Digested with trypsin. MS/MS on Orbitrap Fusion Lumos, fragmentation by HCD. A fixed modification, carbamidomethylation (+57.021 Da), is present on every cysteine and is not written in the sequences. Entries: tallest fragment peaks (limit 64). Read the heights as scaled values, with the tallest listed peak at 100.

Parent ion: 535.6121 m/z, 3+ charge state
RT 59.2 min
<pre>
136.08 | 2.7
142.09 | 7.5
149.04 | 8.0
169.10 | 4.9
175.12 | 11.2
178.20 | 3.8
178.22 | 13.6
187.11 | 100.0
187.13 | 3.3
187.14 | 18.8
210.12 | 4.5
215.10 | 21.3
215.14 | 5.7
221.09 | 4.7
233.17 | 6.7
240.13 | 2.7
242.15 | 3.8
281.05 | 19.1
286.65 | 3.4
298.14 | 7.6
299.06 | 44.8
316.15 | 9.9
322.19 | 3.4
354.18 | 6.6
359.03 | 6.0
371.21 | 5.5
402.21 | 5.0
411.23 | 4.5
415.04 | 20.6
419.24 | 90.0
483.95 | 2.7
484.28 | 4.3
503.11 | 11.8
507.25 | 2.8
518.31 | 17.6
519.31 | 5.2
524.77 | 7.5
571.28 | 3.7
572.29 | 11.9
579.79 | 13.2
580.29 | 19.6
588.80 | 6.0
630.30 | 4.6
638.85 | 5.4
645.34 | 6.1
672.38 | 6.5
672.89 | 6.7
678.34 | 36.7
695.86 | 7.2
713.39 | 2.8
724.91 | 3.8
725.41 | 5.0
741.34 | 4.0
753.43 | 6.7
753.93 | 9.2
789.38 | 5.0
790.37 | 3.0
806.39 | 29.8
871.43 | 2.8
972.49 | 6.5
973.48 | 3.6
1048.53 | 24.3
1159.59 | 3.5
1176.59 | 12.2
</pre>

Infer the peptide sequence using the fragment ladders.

Charge 3+ and m/z 535.6121 put the neutral mass of the precursor at 1603.814 Da.

y fragments, read from the C-terminus, starting with one water and one proton (19.018):
y1 175.12: +156.10 = R
y2 322.19: +147.07 = F
y3 419.24: +97.05 = P
y4 518.31: +99.07 = V
y5 678.34: +160.03 = C(+57.02)
y6 806.39: +128.05 = Q
y 1048.53: +242.14 = a gap that could be E + L/I, or K + N
y 1176.59: +128.06 = Q
Remaining mass between the last y ion and MH+: 428.23 = residues not identified by this step

Beginning at a proton (1.007), read the b ions from the N-terminus:
b2 215.10: +214.09 = a gap that could be D + V
b3 316.15: +101.05 = T

The complement of y 1176.59 lies 113.09 from b 316.15: L/I

From these steps alone: <214.09>TLQ<242.14>QCVPFR. L = Leu or Ile.

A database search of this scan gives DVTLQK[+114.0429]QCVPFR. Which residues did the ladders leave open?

DV accounts for the 214.09 gap (calc. 214.095).
K[+114.0429] accounts for the 242.14 gap (calc. 242.138).
Total: 1603.814 Da calculated, 1603.814 Da from the precursor.

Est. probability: 0.99
Peak annotations: 175.12 y(1); 322.19 y(2); 419.24 y(3); 210.12 y(3)^2; 518.31 y(4); 678.34 y(5); 806.39 y(6); 1048.53 y(7); 524.77 y(7)^2; 1176.59 y(8); 588.80 y(8)^2; 645.34 y(9)^2; 695.86 y(10)^2; 215.10 b(2); 316.15 b(3); 402.21 y(3)-NH3; 789.38 y(6)-NH3; 298.14 b(3)-H2O; 411.23 b(4)-H2O; 187.11 a(2); 187.14 internal TL-CO; 215.14 internal TL; 242.15 internal LQ; 371.21 internal QK[+114.0429]; 484.28 internal LQK[+114.0429]; 630.30 internal K[+114.0429]QCV